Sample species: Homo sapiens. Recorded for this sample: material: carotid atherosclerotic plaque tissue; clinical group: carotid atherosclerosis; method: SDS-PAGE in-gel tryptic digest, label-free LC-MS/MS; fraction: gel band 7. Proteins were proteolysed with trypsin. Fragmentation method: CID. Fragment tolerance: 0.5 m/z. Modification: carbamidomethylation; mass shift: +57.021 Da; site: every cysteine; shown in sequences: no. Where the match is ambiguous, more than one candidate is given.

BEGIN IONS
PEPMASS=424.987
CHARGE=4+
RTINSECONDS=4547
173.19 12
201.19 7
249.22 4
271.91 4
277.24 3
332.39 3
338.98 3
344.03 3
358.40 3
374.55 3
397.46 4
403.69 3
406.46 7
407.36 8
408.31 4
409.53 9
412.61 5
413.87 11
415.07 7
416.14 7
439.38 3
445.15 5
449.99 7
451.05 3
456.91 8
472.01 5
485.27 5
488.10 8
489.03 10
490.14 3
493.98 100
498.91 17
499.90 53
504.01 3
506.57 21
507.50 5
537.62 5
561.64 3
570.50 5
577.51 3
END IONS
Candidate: EPVFVGGVPESLLTPR [about even, 60%]
Observed mass: 1695.919 Da
Ions assigned: 506.57 -> y9 2+ or b10 2+